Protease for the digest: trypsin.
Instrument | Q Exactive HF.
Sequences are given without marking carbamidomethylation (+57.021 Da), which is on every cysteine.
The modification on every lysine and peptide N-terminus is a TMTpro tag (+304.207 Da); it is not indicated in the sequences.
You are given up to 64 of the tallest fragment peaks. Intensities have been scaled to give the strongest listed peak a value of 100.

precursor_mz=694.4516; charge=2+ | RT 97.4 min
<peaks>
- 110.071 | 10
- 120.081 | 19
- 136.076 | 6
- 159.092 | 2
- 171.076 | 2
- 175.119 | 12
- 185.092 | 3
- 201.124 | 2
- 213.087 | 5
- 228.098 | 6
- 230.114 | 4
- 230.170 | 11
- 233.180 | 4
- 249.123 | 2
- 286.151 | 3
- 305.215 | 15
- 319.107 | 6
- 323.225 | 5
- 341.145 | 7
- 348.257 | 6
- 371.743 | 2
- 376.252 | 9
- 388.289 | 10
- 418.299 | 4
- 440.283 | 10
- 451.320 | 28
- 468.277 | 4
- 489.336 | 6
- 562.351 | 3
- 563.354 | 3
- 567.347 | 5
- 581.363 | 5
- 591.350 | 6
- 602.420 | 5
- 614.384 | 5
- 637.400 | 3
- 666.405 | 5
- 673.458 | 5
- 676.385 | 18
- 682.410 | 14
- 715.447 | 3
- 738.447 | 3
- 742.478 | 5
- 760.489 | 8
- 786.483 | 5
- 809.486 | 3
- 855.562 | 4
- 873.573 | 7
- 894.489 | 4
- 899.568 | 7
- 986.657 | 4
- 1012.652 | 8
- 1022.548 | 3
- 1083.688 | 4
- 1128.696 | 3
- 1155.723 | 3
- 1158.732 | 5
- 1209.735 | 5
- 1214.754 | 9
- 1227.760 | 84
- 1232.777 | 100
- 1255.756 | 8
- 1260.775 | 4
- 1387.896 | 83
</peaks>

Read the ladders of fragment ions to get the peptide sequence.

A precursor at m/z 694.4516 with charge 2+ means a neutral mass of 1386.889 Da.

y series from the C-terminal end, starting value H2O + H+ (19.018):
y1 175.119: +156.101 = R
y? 715.447: +540.328 = residues not identified by this step
y? 786.483: +71.036 = A
y? 899.568: +113.085 = L/I
y? 1012.652: +113.084 = L/I
Spacing between the final y ion and MH+: 375.24 = A with the terminal +304.21

b series, reading in from the N-terminus, initial value a proton (1.007):
b1 376.252: +375.245 = A with the terminal +304.21
b2 489.336: +113.084 = L/I
b3 602.420: +113.084 = L/I
b4 673.458: +71.038 = A
b5 760.489: +87.031 = S
b6 873.573: +113.084 = L/I
b7 986.657: +113.084 = L/I
Going from the last b ion to the whole peptide (MH+ minus water): 383.23 = residues not identified by this step

Joining the ladders at b 986.657 and y 175.119: 227.13 = possibly A + R, or L/I + N, or Q + V (order not shown)

Partial sequence: ALLASLL(227.13 Da)R. Read L as L or I.

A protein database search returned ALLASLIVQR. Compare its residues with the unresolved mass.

- VQ: calculated 227.127, observed 227.13
Calculated mass 1386.888 Da; observed 1386.889 Da.

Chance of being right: 99%
Fragment annotation:
* 175.119 = y1
* 286.151 = y2-NH3
* 305.215 = cleaved tag
* 348.257 = a1
* 376.252 = b1
* 489.336 = b2
* 602.420 = b3
* 673.458 = b4
* 715.447 = y6
* 742.478 = b5-H2O
* 760.489 = b5
* 786.483 = y7
* 855.562 = b6-H2O
* 873.573 = b6
* 899.568 = y8
* 986.657 = b7
* 1012.652 = y9
* 1387.896 = precursor